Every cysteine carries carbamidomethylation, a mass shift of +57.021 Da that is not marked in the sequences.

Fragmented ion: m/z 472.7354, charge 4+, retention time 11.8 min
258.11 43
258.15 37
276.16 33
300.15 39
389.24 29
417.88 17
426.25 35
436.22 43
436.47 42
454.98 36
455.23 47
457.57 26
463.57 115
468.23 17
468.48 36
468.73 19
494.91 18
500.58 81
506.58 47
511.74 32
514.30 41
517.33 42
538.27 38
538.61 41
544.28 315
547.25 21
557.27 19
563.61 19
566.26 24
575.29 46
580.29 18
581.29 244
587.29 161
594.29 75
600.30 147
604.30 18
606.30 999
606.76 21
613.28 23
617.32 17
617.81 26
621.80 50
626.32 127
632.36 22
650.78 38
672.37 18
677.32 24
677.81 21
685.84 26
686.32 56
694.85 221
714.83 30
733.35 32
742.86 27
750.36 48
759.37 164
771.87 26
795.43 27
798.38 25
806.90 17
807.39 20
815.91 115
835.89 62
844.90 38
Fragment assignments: 276.16 (y2+ +EK), 389.24 (y3+ +L), 517.33 (y4+ +K), 632.36 (y5+ +D), 795.43 (y6+ +Y), 626.32 (y10++), 417.88 (y10+++), 694.85 (y11++ +H), 463.57 (y11+++), 759.37 (y12++ +E), 506.58 (y12+++), 815.91 (y13++ +L), 544.28 (y13+++), 587.29 (y14+++ +E), 606.30 (y15+++ +G), 454.98 (y15++++), 258.11 (b3+ +AGE), 547.25 (b10++), 538.27 (b14+++), 258.15 (y2-H2O+), 617.32 (y10-H2O++), 685.84 (y11-H2O++), 750.36 (y12-H2O++), 807.39 (y13-NH3++), 798.38 (b14-NH3++), 468.23 (parent-H2O++++), 468.48 (parent-NH3++++), 300.15 (int(GEL)), 455.23 (y15++++ iso1), 468.73 (parent-NH3++++ iso1), 617.81 (y10-H2O++ iso1)
Peptide call: AGELEHGRNEYDKLEK
P(correct): 0.99
Modifications: none
Elemental formula: C80H126N24O29
Monoisotopic mass: 1886.9123 Da
Explained intensity: 67%

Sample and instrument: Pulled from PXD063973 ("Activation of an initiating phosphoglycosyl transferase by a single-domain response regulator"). The sample was sourced from Myxococcus xanthus DK 1622. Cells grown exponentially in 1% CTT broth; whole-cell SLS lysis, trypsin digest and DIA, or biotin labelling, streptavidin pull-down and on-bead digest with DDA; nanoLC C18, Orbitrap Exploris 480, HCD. Recorded for this sample: strain: DK1622 background; material: cells. Proteins were digested with trypsin. MS2 spectra: HCD, acquired on Orbitrap Exploris 480.